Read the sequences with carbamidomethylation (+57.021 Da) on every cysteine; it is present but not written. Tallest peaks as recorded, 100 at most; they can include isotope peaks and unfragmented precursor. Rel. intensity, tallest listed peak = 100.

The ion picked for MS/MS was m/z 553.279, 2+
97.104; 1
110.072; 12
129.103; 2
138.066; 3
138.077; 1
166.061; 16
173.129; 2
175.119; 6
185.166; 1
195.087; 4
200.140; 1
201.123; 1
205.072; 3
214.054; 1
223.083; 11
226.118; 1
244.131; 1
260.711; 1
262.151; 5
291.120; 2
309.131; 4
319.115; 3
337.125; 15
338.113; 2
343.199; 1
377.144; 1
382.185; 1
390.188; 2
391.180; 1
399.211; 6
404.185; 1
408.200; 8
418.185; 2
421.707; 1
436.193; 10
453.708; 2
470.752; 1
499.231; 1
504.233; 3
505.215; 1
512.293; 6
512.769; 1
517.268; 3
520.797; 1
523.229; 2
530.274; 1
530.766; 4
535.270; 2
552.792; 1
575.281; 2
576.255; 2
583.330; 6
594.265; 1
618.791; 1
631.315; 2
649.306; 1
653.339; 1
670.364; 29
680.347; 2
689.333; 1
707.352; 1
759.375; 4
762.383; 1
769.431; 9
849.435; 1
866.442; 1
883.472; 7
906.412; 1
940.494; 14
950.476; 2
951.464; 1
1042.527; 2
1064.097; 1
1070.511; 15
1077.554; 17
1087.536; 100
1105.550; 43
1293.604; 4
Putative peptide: (fo)-HGNVSALHSR
Certainty: 0.90
Alternative assignments: none found
Molecular formula: C45H72N18O15; Intensity explained: 54%; Backbone bonds with an ion: 9 of 9; Neutral mass: 1104.543 Da; Order not fixed by the main ion series: none
Annotated peaks: 110.072 [imm H], 138.066 [a1], 166.061 [b1], 175.119 [y1], 195.087 [a2], 205.072 [b2-H2O], 223.083 [b2], 262.151 [y2], 309.131 [a3], 319.115 [b3-H2O], 337.125 [b3], 382.185 [y3-NH3], 399.211 [y3], 408.200 [a4], 418.185 [b4-H2O], 436.193 [b4], 470.752 [y9++], 505.215 [b5-H2O], 512.293 [y4], 523.229 [b5], 576.255 [b6-H2O], 583.330 [y5], 594.265 [b6], 653.339 [y6-NH3], 670.364 [y6], 689.333 [b7-H2O], 707.352 [b7], 769.431 [y7], 866.442 [y8-NH3], 883.472 [y8], 940.494 [y9], 1105.550 [precursor]

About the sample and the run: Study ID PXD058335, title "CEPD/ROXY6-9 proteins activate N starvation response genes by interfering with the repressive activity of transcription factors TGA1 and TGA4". Sample organism: Arabidopsis thaliana. Sample details: strain: Col-0; material: root; treatment: biotin 150 µM, 1 h; extract: streptavidin pull-down of biotinylated proteins. Digestion enzyme: trypsin. The mass spectrometer was Q Exactive HF. Where isotope peaks gave a fragment's charge, it was converted to its singly charged m/z.